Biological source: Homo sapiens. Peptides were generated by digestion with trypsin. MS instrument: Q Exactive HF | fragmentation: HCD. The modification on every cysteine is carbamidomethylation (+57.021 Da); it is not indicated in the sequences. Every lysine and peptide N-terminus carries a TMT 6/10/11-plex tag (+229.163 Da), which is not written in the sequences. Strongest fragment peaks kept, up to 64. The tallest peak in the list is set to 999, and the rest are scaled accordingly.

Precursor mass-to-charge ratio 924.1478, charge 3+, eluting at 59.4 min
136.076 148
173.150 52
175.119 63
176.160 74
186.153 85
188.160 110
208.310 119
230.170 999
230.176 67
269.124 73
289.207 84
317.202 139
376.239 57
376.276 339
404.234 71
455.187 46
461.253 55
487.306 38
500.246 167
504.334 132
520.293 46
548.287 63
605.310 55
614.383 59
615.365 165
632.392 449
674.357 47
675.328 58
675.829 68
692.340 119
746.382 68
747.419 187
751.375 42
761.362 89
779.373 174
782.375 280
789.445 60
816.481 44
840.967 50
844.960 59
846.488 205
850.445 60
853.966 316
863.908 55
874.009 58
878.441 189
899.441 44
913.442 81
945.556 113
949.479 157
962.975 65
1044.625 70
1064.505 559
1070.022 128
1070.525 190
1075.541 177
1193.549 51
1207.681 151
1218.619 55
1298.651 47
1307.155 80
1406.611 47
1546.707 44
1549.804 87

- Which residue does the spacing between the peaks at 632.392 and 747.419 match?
  Subtraction gives 115.027, which matches the residue mass of aspartate (D) (115.027).

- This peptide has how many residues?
  Number of residues: 22.

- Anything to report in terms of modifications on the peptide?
  None to report.

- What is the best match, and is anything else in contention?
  {"SSGSGSSVADERVDYVVVDQQK": "99%"}

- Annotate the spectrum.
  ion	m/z
imm. Y	136.08
tag ion	230.17
a1	289.21
b1	317.20
a2	376.24
y1	376.28
b2	404.23
b3	461.25
y2-NH3	487.31
DERV internal	500.25
y2	504.33
a4	520.29
b4	548.29
b5	605.31
y3-H2O	614.38
y3-NH3	615.37
y3	632.39
b12²⁺	675.33
b12²⁺ 13C	675.83
b6	692.34
y4	747.42
a7	751.38
b7-H2O	761.36
b7	779.37
b14²⁺	782.38
y11²⁺	789.45
y12-H2O²⁺	844.96
y5	846.49
a8	850.45
y12²⁺	853.97
b15²⁺	863.91
b8	878.44
b16²⁺	913.44
y6	945.56
b9	949.48
b17²⁺	962.98
y7	1044.63
b10	1064.51
b19²⁺	1070.02
b19²⁺ 13C	1070.53
b11	1193.55
y8	1207.68
y21-H2O²⁺	1218.62
b14-NH3	1546.71

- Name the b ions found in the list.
  b1, b2, b3, b4, b5, b6, b7, b8, b9, b10, b11, b12, b14, b15, b16, b17 and b19.

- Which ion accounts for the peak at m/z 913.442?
  Identity of m/z 913.442: b16²⁺ - the first 16 residues (SSGSGSSVADERVDYV), charge 2+.

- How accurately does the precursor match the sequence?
  Against the calculated m/z of 924.1468, the error is +1.0 ppm.

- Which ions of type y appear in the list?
  y1, y2, y3, y4, y5, y6, y7, y8, y11 and y12.